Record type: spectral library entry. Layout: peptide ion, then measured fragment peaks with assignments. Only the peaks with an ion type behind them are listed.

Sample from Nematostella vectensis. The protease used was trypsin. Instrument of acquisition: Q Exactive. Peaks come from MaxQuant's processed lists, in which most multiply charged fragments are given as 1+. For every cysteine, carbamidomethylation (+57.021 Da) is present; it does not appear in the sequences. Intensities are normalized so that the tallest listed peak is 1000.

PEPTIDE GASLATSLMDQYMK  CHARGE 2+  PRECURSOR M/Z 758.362
129.066	288 "b2"
129.102	1000 "y1-18"
130.087	454 "y1-17"
136.076	916 "imm(Y)"
147.113	822 "y1"
198.088	346 "b3-18"
216.098	589 "b3"
311.171	501 "b4-18"
569.272	252 "y4"
815.343	435 "y6"
928.427	327 "y7"
1015.458	411 "y8"
1116.508	649 "y9"
1187.546	878 "y10"
Confidence: 0.99

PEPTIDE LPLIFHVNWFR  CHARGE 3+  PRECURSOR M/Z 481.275
110.072	187 "imm(H)"
120.081	113 "imm(F)"
158.093	43 "y1-17"
159.091	23 "imm(W)"
175.119	137 "y1"
183.149	467 "a2"
199.180	239 "internal LI-28"
211.144	358 "b2"
214.119	33 "internal VN"
227.176	135 "internal LI"
237.135	32 "internal HV"
257.139	43 "internal FH-28"
285.134	87 "internal FH"
322.187	38 "y2"
324.228	121 "b3"
384.203	23 "internal FHV"
398.217	71 "internal IFH"
471.294	43 "internal PLIF"
508.263	101 "y3"
605.282	33 "y4-17"
608.355	115 "internal PLIFH"
622.310	419 "y4"
721.377	417 "y5"
858.436	787 "y6"
1005.504	752 "y7"
1118.588	528 "y8"
1231.673	475 "y9"
1311.696	34 "y10-17"
1328.726	1000 "y10"
Confidence: 0.99

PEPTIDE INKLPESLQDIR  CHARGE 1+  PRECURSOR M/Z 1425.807
288.203	1000 "y2"
403.228	42 "y3"
469.315	20 "b4"
531.293	14 "y4"
555.281	23 "internal PESLQ"
670.305	105 "internal PESLQD"
731.404	269 "y6"
782.434	15 "b7"
895.522	19 "b8"
940.486	34 "y8-17"
957.490	77 "y8"
1023.582	14 "b9"
1070.587	15 "y9"
1120.591	13 "b10-18"
1121.571	12 "b10-17"
1138.608	640 "b10"
1198.680	23 "y10"
1223.700	14 "a11"
1234.676	14 "b11-17"
1251.696	157 "b11"
1295.698	14 "y11-17"
1407.793	221 "precursor-18"
1408.782	496 "precursor-17"
Confidence: 0.99